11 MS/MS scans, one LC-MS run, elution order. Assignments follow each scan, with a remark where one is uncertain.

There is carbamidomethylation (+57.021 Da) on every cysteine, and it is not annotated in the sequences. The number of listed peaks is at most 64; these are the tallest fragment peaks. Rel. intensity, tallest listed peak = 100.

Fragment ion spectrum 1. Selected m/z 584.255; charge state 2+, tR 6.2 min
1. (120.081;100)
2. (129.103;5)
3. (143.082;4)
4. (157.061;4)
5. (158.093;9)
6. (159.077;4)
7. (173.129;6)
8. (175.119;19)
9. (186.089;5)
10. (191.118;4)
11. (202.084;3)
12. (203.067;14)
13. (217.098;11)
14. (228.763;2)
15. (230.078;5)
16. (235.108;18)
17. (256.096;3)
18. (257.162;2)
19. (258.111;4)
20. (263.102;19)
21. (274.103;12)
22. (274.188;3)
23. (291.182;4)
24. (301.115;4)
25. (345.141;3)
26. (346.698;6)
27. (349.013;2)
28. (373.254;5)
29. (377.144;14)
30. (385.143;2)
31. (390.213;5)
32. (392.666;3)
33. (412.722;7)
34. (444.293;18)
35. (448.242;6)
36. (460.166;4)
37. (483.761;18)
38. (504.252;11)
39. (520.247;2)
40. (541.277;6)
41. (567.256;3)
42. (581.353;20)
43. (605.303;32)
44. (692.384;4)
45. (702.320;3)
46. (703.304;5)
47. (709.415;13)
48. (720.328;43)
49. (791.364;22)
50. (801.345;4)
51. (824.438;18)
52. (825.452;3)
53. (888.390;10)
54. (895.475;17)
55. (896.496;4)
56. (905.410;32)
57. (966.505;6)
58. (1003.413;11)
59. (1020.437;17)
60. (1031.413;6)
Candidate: unidentified

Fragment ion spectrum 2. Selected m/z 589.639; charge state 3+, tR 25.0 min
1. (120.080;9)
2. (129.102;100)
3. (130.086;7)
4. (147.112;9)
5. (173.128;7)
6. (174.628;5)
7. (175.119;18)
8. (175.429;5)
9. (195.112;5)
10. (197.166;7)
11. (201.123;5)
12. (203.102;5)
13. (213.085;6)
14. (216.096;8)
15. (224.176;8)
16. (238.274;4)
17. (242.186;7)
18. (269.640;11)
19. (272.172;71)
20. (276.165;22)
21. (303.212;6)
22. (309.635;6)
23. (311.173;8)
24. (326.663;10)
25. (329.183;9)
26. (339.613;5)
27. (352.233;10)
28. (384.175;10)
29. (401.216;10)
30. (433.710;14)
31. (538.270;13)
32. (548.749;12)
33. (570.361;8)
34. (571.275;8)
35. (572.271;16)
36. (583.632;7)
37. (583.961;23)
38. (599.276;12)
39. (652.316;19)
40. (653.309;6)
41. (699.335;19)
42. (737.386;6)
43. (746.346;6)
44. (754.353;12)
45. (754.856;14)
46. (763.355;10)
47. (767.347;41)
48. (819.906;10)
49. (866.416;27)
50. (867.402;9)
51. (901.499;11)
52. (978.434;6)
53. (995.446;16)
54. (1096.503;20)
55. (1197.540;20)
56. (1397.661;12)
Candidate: unassigned

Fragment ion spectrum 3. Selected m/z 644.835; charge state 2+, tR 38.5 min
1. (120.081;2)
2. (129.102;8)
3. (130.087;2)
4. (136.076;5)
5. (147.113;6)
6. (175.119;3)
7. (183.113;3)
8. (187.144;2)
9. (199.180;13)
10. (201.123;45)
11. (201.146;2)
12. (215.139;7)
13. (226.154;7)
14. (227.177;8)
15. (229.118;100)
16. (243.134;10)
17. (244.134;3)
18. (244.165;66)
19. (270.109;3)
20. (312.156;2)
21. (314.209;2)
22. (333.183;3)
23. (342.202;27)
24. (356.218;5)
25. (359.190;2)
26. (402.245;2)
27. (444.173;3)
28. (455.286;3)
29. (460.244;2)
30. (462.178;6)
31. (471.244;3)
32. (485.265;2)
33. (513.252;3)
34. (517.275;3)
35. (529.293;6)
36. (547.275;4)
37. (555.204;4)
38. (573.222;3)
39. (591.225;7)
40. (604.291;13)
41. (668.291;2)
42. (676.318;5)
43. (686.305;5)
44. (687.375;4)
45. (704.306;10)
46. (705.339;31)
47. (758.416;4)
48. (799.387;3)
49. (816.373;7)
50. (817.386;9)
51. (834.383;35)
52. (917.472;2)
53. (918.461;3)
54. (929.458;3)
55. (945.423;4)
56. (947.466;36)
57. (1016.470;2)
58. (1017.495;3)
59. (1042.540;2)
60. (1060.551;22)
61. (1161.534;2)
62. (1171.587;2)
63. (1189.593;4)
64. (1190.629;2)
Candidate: none found

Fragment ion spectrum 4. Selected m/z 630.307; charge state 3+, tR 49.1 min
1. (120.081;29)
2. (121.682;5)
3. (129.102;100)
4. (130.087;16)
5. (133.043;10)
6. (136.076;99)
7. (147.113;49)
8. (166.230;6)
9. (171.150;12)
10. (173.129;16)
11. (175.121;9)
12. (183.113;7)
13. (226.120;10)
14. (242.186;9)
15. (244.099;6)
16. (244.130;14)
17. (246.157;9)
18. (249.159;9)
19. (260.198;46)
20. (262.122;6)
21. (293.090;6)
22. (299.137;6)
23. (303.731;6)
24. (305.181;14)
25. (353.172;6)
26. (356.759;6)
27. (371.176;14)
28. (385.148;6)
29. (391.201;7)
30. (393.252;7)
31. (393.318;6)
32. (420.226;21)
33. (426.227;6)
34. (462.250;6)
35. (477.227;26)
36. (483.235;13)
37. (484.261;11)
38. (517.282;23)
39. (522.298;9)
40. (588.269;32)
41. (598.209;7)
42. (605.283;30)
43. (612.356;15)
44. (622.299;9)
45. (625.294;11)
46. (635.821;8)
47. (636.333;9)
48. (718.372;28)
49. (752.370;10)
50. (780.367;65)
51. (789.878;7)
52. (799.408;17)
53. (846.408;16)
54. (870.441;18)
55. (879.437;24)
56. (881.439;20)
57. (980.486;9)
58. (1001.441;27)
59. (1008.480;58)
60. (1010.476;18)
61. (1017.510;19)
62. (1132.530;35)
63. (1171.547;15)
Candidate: unidentified

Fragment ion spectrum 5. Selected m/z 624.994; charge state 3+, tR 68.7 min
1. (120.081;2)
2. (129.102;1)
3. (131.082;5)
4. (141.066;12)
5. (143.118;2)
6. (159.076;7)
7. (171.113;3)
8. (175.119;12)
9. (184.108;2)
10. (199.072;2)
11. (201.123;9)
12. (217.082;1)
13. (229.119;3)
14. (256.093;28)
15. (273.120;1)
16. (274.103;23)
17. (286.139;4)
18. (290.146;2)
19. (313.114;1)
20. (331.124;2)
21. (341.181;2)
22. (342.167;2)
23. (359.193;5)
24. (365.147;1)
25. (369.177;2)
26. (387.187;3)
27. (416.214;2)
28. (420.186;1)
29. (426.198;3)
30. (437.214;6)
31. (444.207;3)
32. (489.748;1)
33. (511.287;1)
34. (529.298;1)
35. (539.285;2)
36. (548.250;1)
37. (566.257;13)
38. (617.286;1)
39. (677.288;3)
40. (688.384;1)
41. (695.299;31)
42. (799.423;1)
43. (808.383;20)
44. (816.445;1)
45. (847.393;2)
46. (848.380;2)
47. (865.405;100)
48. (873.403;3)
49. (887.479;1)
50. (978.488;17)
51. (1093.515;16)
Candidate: unassigned

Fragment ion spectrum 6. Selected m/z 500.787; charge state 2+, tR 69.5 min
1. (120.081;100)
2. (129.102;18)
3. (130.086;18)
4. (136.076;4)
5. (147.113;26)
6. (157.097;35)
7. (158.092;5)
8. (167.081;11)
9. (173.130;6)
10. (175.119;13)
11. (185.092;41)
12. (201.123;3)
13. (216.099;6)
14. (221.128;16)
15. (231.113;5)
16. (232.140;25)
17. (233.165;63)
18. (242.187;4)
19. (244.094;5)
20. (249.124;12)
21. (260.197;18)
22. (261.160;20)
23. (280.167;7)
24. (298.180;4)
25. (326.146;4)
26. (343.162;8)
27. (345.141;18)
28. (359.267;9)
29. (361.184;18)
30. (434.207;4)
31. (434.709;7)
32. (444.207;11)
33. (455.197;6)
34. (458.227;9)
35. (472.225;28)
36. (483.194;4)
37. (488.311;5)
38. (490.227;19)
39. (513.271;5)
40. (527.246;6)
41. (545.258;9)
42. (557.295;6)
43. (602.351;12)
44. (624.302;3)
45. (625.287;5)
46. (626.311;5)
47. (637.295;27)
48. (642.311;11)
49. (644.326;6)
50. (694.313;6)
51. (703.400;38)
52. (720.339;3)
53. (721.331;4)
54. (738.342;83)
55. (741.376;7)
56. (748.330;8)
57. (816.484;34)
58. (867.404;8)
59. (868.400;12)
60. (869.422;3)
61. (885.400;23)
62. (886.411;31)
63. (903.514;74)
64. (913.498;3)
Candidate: PSITNEVLK (99%)
Modified residues: none
Annotated peaks:
* 129.102 = y1-H2O
* 130.086 = y1-NH3
* 147.113 = y1
* 157.097 = a2
* 167.081 = b2-H2O
* 185.092 = b2
* 242.187 = y2-H2O
* 260.197 = y2
* 280.167 = b3-H2O
* 298.180 = b3
* 343.162 = int(NEV)
* 345.141 = int(TNE)
* 359.267 = y3
* 444.207 = int(TNEV)
* 458.227 = int(ITNE)
* 488.311 = y4
* 513.271 = b5
* 602.351 = y5
* 624.302 = b6-H2O
* 625.287 = b6-NH3
* 642.311 = b6
* 703.400 = y6
* 741.376 = b7
* 816.484 = y7
* 903.514 = y8

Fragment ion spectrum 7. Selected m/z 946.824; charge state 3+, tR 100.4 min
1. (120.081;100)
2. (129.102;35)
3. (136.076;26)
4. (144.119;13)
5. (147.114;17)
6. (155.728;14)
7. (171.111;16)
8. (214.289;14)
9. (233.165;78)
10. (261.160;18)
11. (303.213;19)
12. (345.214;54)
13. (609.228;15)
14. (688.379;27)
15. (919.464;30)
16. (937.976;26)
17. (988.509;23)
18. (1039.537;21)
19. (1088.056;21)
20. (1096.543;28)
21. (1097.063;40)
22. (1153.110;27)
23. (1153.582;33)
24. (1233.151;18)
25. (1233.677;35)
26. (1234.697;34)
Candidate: FLNGTIDTTFIDEHPQLFQFKPTK at M+1 (90%)
Modified residues: none
Annotated peaks:
* 120.081 = immonium F
* 129.102 = y1-H2O
* 147.114 = y1
* 233.165 = a2
* 261.160 = b2
* 345.214 = y3
* 937.976 = y15++
* 988.509 = y16++
* 1088.056 = y18-NH3++
* 1096.543 = y18++
* 1153.110 = y19++
* 1233.677 = y10

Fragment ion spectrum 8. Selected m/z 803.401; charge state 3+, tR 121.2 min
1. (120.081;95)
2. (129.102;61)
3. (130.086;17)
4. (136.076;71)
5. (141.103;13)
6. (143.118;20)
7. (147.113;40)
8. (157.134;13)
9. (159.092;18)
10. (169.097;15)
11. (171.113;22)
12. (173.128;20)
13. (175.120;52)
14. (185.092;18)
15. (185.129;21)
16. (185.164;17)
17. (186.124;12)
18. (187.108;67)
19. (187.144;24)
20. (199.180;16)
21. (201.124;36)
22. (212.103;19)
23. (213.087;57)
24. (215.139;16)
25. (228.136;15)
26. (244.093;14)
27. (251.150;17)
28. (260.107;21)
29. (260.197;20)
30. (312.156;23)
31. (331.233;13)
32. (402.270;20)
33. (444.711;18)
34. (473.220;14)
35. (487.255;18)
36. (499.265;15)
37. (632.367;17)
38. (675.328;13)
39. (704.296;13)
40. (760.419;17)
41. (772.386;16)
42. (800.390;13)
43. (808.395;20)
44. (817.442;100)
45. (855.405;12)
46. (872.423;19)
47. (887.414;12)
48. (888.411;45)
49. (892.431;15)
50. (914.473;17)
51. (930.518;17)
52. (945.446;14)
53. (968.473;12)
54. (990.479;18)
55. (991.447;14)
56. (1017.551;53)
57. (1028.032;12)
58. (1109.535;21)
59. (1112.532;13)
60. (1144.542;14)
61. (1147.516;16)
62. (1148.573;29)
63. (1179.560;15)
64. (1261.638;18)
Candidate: not identified

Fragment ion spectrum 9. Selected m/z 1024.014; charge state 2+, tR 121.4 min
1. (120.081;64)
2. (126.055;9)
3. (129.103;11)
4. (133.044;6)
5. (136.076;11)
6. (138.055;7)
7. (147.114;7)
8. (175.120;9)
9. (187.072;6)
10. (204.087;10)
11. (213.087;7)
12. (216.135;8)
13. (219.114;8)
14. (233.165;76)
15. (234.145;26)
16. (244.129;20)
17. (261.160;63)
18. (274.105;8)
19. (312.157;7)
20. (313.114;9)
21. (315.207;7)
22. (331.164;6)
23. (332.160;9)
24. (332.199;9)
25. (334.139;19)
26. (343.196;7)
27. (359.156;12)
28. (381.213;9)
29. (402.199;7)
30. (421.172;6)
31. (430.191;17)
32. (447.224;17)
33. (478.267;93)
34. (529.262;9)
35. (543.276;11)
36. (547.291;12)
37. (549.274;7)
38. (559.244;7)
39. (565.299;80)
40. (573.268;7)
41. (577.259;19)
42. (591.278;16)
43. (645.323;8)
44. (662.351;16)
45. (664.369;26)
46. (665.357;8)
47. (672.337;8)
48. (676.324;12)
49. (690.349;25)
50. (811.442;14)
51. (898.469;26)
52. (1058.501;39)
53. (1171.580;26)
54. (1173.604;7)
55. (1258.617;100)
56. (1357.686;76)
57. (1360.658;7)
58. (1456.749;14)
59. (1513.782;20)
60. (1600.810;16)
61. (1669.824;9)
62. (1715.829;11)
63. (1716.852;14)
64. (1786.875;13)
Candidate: no confident match

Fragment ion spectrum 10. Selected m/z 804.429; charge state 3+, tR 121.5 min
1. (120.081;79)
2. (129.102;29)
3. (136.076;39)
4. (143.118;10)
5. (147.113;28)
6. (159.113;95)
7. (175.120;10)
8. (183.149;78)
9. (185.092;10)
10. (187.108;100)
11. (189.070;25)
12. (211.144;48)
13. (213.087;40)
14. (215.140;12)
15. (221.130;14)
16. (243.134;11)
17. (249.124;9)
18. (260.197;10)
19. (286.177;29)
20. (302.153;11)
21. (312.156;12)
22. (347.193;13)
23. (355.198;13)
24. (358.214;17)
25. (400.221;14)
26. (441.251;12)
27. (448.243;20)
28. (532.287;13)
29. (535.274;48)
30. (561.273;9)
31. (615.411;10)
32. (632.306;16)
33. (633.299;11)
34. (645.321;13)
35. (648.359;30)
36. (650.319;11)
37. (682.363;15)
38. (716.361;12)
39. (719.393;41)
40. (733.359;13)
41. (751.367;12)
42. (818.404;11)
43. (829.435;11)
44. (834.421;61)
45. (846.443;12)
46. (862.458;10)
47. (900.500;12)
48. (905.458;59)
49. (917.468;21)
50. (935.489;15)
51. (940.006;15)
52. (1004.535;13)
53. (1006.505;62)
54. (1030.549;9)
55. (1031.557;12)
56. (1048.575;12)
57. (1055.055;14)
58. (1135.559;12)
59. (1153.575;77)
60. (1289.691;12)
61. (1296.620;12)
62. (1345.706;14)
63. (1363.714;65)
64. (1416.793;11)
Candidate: MGLTEYQ(+0.98)AVKEMQDGILELIK at M+1 (25%) or MGLTEYQAVKEMQ(+0.98)DGILELIK at M+1 (15%) or MGLTEYQAVKEMQDGILELIK at M+2 (10%)
The 1 Da shift has two readings: isotope or deamidation.
Annotated peaks (first sequence):
* 129.102 = y1-H2O
* 136.076 = immonium Y
* 147.113 = y1
* 189.070 = b2
* 260.197 = y2
* 302.153 = b3
* 615.411 = y5
* 940.006 = y16++
* 1004.535 = y17++
* 1055.055 = y18++
* 1416.793 = y12

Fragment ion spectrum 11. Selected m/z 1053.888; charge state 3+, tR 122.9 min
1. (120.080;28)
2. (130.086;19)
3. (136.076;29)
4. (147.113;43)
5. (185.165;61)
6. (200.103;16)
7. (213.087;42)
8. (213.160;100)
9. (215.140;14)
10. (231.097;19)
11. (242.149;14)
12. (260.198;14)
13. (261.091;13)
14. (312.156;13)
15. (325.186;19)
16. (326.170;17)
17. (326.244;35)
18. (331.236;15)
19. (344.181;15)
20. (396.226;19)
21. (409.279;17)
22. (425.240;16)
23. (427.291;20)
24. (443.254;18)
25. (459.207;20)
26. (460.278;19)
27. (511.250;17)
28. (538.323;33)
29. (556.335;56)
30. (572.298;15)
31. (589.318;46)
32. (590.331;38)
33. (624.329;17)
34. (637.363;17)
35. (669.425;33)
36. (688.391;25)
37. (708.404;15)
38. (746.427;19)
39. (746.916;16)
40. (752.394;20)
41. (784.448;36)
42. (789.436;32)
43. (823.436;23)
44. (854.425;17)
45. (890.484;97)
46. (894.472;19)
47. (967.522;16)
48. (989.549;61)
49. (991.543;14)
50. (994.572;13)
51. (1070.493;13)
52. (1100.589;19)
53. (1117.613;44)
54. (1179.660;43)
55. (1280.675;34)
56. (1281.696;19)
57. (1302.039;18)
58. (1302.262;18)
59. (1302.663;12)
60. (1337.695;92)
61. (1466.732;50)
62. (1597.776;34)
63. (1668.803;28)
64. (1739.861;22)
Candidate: unidentified

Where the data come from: Enzymatic digestion was performed using trypsin. Acquisition was done on Q Exactive HF.